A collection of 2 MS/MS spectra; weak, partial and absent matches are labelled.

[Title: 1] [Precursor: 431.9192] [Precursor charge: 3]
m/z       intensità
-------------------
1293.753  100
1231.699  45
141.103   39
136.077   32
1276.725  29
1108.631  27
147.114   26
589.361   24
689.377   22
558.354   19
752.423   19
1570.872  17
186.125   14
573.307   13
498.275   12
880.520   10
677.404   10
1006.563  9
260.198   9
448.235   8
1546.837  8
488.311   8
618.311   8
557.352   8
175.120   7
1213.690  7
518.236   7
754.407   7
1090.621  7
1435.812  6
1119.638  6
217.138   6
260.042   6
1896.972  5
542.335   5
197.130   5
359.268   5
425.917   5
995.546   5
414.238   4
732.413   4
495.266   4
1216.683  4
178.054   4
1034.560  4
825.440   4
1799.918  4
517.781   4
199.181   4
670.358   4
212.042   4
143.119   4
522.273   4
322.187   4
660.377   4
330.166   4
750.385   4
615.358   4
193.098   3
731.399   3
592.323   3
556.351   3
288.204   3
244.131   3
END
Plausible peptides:
#1 K[+57.0215]IDKYTEVLK - fair
#2 [+57.0215]-KIDKYTEVLK - speculative
From protein: Large ribosomal subunit protein uL13 (RPL13A, P40429)
Peak labels for the first candidate: prec 1293.753 | b2-H2O++ 141.103 | Y immonium 136.077 | y9 1108.631 | y1 147.114 | y5 589.361 | y6 752.423 | y8++ 498.275 | y7 880.520 | a8 1006.563 | y2 260.198 | y4 488.311 | y9-H2O 1090.621 | b4 542.335 | y3 359.268 | prec-H2O+++ 425.917 | y8 995.546 | b3 414.238 | b8 1034.560 | b8++ 517.781 | TEV internal 330.166

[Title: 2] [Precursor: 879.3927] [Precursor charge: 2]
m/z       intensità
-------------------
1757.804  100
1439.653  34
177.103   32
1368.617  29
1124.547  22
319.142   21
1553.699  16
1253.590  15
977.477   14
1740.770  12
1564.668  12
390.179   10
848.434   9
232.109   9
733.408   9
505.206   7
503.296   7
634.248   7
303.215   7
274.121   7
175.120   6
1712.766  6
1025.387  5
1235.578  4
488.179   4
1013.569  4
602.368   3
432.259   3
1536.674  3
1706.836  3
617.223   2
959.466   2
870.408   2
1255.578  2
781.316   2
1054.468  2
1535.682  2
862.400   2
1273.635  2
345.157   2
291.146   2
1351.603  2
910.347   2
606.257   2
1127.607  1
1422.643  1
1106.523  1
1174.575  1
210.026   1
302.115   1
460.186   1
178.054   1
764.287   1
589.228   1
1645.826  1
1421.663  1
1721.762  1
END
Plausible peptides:
#1 [+57.0215]-FNADEFEDMVAEKR - fair
Peak labels: y12 1439.653 | a1 177.103 | y11 1368.617 | y9 1124.547 | b2 319.142 | y13 1553.699 | y10 1253.590 | y8 977.477 | b3 390.179 | y7 848.434 | y6 733.408 | b4 505.206 | y4 503.296 | b5 634.248 | y2 303.215 | y1 175.120 | b8 1025.387 | y10-H2O 1235.578 | b4-NH3 488.179 | y5 602.368 | y3 432.259 | y13-NH3 1536.674 | b5-NH3 617.223 | y8-H2O 959.466 | b6 781.316 | y13-H2O 1535.682 | a2 291.146 | a5 606.257 | b2-NH3 302.115 | b6-NH3 764.287

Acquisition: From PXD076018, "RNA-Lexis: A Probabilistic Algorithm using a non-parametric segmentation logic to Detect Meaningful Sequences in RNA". The sample was obtained from Homo sapiens. RNA pull-down; on-bead reduction (DTT), alkylation (iodoacetamide) in urea, trypsin digestion overnight; Evosep One 30 samples/day (44 min) on 15 cm C18 column; Orbitrap Exploris 480, positive mode, top-20 HCD data-dependent acquisition. Protein cleavage by trypsin. For these measurements the instrument was Orbitrap Exploris 480. Fragments with a clear isotope pattern were recalculated as singly charged ions.